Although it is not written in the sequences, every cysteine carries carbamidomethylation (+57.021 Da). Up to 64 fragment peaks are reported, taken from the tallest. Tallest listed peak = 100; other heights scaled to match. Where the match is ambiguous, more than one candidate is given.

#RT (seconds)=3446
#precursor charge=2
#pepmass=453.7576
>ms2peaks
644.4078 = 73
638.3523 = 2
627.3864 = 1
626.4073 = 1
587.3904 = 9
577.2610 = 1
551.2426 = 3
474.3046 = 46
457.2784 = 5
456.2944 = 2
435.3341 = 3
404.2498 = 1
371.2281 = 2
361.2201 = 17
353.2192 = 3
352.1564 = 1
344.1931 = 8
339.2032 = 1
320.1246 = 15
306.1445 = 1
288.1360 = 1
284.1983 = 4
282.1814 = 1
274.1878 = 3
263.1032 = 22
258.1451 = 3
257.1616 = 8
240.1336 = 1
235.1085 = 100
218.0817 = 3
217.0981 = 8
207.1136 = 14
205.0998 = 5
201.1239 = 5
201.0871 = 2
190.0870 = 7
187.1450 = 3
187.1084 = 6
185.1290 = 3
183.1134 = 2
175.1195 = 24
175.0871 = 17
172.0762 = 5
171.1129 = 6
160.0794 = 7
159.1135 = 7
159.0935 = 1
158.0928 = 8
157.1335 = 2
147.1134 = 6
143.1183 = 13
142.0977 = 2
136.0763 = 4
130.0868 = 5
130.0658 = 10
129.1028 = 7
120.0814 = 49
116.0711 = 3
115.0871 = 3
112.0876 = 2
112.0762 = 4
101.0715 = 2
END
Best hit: DFGILSVR
Estimated probability: 99%
Modified residues: none
Calculated mass: 905.4971 Da
Share of listed intensity explained: 75%
Bond coverage: 6 of 7
Precursor neutral mass: 905.501 Da
Interpreted peaks: 175.1195 y1, 274.1878 y2, 361.2201 y3, 474.3046 y4, 587.3904 y5, 644.4078 y6, 263.1032 b2, 320.1246 b3, 158.0928 y1-NH3, 257.1616 y2-NH3, 344.1931 y3-NH3, 456.2944 y4-H2O, 457.2784 y4-NH3, 627.3864 y6-NH3, 235.1085 a2, 143.1183 int(GI-CO), 159.1135 int(SV-CO), 171.1129 int(GI), 183.1134 int(LS-H2O), 187.1084 int(SV), 201.1239 int(LS), 284.1983 int(GIL), 371.2281 int(GILS), 112.0876 imm. R-NH3, 120.0814 imm. F

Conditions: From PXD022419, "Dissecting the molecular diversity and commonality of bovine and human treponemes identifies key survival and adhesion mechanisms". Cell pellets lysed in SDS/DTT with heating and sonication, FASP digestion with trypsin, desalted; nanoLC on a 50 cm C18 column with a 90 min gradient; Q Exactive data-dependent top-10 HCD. The peptides come from proteins digested with trypsin. The peptides were measured on Q Exactive.